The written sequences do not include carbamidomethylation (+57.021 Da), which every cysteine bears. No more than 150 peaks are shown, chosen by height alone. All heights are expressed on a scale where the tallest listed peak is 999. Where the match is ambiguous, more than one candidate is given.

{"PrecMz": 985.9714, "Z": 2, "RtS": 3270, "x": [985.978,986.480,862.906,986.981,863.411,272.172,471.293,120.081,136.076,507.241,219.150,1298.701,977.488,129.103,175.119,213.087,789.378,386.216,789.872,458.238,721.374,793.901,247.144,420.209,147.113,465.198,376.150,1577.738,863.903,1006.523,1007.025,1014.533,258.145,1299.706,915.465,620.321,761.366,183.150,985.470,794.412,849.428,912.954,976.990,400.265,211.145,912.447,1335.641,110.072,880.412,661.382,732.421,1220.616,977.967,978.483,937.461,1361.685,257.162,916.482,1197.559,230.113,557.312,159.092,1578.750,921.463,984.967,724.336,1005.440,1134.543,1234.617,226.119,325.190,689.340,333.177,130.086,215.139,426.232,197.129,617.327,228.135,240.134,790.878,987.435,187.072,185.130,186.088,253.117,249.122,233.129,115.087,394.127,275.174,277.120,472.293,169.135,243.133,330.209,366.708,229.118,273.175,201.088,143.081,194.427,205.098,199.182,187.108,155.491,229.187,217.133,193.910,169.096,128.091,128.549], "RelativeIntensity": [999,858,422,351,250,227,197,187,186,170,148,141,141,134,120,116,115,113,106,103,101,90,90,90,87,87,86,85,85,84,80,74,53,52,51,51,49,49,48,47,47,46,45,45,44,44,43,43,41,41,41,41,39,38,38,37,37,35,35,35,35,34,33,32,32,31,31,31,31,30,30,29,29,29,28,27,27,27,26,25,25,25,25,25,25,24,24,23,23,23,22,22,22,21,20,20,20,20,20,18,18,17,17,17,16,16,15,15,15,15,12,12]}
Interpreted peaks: imm(F) (120.081), y(1)-H2O (129.103), y(1)-NH3 (130.086), y(1) (147.113), a(2) (219.150), b(2) (247.144), y(2)-H2O (258.145), y(3) (333.177), y(4) (420.209), internal-KQTL (471.293), internal-KQTL 13C (472.293), y(5) (507.241), y(6) (620.321), y(7) (721.374), y(15)^2 (789.378), y(8) (849.428), y(16)^2 (862.906), y(16)^2 13C (863.411), y(17)^2 (912.447), y(17)^2 13C (912.954), parent^2 (985.978), parent^2 13C (986.480), parent^2 13C2 (986.981), y(11) (1220.616), y(12) (1335.641), y(15) (1577.738), y(15) 13C (1578.750)
Peptide call: FVFGGQDENKQTLSSGEK (fairly high, 90%)
Calculated mass: 1969.9381 Da
Error: -5.0 ppm
Explained intensity: 55%
Bonds covered: 12 of 17
Protein match: Gigaxonin (GAN, Q9H2C0)
Residues: 329-346
Taxon: Homo sapiens
Neutral mass: 1969.928 Da

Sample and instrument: Sample organism: Homo sapiens. Fragmented by HCD.